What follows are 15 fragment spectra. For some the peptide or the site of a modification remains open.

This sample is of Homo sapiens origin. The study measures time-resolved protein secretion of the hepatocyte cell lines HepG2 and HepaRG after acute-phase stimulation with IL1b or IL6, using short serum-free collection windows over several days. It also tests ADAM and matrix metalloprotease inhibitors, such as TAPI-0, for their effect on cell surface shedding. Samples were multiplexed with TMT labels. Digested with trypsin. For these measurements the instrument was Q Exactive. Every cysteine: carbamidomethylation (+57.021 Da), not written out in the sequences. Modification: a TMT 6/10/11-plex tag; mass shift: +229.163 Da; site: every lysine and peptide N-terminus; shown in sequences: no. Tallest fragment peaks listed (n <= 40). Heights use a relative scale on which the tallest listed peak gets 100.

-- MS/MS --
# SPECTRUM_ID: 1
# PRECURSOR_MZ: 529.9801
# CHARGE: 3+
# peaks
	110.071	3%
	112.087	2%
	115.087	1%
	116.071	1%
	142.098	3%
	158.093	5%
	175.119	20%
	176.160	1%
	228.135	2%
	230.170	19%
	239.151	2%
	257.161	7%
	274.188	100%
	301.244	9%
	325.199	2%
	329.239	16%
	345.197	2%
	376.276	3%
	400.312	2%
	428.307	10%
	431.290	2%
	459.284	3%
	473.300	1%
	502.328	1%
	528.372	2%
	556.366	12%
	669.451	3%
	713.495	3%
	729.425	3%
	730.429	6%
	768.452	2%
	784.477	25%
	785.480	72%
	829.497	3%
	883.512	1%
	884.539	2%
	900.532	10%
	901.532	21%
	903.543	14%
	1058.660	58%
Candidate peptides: no peptide assigned
Precursor neutral mass: 1586.918 Da

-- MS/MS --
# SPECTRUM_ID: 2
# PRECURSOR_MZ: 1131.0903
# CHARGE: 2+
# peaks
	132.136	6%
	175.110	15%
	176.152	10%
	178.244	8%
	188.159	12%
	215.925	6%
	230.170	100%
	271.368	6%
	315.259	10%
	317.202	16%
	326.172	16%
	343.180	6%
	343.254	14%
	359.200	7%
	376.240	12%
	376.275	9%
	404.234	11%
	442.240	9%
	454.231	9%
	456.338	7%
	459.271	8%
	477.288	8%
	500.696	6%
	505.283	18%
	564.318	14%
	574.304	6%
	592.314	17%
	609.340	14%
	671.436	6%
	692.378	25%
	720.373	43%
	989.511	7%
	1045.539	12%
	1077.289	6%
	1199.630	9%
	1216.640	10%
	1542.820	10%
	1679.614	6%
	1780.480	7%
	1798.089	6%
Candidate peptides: none found
Precursor neutral mass: 2260.166 Da

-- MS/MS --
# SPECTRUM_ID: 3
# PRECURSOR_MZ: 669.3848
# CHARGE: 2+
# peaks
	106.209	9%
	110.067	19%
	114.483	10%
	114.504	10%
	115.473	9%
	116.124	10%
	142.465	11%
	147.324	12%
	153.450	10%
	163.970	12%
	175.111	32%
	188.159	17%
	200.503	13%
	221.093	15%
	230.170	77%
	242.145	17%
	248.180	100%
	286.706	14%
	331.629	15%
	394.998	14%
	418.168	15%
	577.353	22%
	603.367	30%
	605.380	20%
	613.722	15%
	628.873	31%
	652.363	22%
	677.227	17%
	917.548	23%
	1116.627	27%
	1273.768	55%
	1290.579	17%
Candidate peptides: no peptide assigned
Precursor neutral mass: 1336.755 Da

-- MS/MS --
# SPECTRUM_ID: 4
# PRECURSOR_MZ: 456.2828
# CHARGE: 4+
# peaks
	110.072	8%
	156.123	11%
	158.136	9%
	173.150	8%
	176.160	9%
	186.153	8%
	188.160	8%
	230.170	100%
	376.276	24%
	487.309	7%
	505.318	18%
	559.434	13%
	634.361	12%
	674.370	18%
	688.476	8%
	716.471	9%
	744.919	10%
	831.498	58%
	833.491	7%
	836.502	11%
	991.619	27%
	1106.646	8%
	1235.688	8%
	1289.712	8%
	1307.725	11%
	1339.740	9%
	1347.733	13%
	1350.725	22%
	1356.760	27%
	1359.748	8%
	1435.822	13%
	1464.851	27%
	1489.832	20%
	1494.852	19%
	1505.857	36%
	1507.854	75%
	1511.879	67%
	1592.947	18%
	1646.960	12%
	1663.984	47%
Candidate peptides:
1. KEDKEEK (0.99)
Precursor error: +0.1 ppm | Matched intensity: 35% | Bonds covered: 6 of 6 | Precursor neutral mass: 1821.102 Da | Order not fixed by the main ion series: none
Peaks accounted for: {"230.17": "intact tag", "376.28": "y1", "487.31": "y2-H2O", "505.32": "y2", "559.43": "a1", "634.36": "y3", "688.48": "a2", "716.47": "b2", "831.50": "b3", "991.62": "y4", "1106.65": "y5", "1235.69": "y6"}

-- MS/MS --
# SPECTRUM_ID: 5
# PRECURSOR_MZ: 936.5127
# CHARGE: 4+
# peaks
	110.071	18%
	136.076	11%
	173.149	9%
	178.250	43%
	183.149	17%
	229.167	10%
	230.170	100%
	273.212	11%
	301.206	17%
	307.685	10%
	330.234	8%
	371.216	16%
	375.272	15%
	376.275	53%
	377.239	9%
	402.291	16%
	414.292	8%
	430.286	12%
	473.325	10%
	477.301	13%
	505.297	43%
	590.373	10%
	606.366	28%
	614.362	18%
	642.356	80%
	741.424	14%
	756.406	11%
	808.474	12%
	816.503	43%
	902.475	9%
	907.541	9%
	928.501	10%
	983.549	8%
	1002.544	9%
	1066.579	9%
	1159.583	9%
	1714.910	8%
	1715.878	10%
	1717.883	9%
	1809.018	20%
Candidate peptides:
1. FQHVIETPEPGKWELSGYEAAVPITEK (0.90)
Precursor error: -0.3 ppm | Matched intensity: 60% | Bonds covered: 8 of 26 | Precursor neutral mass: 3742.022 Da | Order not fixed by the main ion series: I5-E6, T7-V22, P23-I24, T25-E26
Peaks accounted for: {"110.07": "imm H", "136.08": "imm Y", "230.17": "intact tag", "371.22": "b4++", "376.28": "y1", "377.24": "b1", "477.30": "a2", "505.30": "b2", "606.37": "y3", "614.36": "a3", "642.36": "b3", "741.42": "b4", "816.50": "y5", "983.55": "b6", "1066.58": "b7-H2O"}

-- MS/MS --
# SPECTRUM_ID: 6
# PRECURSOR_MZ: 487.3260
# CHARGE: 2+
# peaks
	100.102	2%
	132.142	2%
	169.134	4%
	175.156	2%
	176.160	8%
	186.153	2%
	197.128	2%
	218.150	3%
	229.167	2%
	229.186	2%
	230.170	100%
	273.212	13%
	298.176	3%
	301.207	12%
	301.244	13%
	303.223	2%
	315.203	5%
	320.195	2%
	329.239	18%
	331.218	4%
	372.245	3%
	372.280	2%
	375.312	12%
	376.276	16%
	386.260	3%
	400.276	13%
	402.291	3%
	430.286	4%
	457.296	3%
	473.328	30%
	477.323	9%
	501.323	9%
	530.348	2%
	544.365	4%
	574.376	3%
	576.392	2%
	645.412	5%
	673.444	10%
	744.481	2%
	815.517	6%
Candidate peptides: unknown
Precursor neutral mass: 972.637 Da

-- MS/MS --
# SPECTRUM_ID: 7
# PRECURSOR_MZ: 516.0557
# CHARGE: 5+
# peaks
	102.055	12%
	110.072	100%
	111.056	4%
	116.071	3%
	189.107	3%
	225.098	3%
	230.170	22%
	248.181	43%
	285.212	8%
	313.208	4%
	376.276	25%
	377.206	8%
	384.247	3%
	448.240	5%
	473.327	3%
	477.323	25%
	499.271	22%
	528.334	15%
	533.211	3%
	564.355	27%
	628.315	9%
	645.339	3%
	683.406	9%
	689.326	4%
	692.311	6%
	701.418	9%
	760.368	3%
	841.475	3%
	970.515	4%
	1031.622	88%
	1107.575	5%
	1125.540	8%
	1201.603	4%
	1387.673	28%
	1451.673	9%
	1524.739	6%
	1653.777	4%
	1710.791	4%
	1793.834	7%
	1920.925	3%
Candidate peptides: unknown
Precursor neutral mass: 2575.242 Da

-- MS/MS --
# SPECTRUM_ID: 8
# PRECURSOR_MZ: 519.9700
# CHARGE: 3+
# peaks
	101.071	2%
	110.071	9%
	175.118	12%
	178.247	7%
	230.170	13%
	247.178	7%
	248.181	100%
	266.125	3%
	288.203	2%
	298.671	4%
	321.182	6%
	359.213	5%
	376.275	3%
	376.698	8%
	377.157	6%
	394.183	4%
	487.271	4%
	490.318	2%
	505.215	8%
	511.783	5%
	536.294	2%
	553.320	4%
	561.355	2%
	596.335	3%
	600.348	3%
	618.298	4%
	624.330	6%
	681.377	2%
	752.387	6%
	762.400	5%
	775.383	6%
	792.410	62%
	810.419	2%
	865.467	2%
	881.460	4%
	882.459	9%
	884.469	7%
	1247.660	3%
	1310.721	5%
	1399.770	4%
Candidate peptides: no peptide assigned
Precursor neutral mass: 1556.888 Da

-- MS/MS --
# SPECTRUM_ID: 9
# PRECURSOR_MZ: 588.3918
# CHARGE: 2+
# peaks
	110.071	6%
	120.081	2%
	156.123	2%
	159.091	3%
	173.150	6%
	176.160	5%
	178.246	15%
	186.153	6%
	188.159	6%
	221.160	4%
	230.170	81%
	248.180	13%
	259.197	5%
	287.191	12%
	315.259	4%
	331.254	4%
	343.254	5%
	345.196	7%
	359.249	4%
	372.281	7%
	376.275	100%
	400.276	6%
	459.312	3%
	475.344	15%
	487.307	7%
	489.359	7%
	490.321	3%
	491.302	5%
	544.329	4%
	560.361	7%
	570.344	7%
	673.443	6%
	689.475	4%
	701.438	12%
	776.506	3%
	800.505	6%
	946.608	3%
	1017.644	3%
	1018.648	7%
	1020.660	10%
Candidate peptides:
1. GLSTLVK (0.60)
Precursor neutral mass: 1174.769 Da
Peaks accounted for: {"230.17": "intact tag", "259.20": "a1", "287.19": "b1", "359.25": "y1-NH3", "372.28": "a2", "376.28": "y1", "400.28": "b2", "459.31": "a3", "475.34": "y2", "487.31": "b3", "570.34": "b4-H2O", "673.44": "a5", "689.48": "y4", "701.44": "b5", "776.51": "y5", "800.51": "b6"}

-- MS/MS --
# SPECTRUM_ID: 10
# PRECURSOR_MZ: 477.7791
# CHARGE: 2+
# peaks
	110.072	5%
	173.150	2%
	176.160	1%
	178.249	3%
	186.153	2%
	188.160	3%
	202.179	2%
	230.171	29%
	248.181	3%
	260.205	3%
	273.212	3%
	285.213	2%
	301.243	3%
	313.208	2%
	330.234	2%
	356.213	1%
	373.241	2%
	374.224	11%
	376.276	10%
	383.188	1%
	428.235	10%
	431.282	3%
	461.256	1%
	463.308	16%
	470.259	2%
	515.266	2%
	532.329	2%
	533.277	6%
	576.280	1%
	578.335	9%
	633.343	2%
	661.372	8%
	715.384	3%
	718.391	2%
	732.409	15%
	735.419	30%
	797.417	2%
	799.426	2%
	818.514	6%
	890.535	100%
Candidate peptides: no peptide assigned
Precursor neutral mass: 953.544 Da

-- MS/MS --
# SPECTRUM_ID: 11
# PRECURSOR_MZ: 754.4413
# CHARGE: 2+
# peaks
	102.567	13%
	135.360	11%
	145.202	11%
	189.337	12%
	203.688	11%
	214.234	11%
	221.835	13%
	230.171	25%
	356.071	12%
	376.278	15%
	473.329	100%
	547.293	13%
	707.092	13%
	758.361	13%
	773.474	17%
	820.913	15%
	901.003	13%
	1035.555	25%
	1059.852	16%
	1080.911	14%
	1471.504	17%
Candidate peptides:
1. ETSLLFDPK (0.80)
Precursor neutral mass: 1506.868 Da
Peaks accounted for: {"230.17": "intact tag", "376.28": "y1", "473.33": "y2", "547.29": "b3", "1035.56": "b7"}

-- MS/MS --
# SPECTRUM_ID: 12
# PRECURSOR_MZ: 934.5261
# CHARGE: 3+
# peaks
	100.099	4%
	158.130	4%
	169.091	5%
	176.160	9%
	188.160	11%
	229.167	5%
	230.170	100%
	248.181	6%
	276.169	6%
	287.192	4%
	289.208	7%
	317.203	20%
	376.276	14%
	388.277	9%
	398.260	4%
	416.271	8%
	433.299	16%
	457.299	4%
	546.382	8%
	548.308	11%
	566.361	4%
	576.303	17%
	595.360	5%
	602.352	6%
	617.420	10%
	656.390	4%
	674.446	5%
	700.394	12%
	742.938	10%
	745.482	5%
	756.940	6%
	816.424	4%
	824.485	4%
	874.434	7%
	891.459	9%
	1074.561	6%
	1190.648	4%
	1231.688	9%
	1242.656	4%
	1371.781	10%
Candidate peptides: no confident match
Precursor neutral mass: 2800.556 Da

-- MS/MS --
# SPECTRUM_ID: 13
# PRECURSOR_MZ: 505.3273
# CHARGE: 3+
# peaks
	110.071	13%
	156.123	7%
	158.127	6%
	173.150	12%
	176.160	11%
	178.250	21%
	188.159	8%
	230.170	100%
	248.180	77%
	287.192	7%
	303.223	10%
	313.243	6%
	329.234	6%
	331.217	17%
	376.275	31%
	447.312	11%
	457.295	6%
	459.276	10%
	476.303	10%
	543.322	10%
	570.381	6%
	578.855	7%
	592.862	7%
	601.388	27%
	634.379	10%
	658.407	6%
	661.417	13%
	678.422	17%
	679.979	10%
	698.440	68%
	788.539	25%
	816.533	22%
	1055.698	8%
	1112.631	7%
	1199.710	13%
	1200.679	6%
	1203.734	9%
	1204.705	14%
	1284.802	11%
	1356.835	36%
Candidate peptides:
1. TQKPPQK (0.80)
Precursor neutral mass: 1512.960 Da
Peaks accounted for: {"230.17": "intact tag", "303.22": "a1", "331.22": "b1", "376.28": "y1", "457.30": "b4++", "459.28": "b2", "601.39": "y3", "698.44": "y4", "788.54": "a3", "816.53": "b3", "1055.70": "y5"}

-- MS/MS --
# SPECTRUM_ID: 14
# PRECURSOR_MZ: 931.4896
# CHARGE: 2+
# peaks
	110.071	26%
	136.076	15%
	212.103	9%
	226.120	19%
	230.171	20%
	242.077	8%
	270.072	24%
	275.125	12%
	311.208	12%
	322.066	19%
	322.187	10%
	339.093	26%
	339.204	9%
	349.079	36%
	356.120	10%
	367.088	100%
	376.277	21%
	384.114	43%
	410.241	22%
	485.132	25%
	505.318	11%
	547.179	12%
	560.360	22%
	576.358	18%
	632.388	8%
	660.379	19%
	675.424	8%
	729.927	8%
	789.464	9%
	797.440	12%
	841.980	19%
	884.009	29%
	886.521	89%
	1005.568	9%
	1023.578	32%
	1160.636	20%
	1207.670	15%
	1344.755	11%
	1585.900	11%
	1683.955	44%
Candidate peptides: not identified
Precursor neutral mass: 1860.965 Da

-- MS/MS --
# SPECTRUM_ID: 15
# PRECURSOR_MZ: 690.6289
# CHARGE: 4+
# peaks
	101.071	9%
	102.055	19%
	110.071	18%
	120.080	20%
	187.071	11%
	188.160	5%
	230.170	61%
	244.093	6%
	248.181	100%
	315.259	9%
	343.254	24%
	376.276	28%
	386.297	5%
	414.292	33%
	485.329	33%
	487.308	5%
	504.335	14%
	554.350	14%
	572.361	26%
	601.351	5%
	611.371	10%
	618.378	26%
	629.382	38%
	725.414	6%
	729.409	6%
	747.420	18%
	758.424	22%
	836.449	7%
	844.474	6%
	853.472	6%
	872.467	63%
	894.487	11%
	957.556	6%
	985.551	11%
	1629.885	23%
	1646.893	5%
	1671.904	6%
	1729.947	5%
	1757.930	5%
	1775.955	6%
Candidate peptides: unidentified
Precursor neutral mass: 2758.486 Da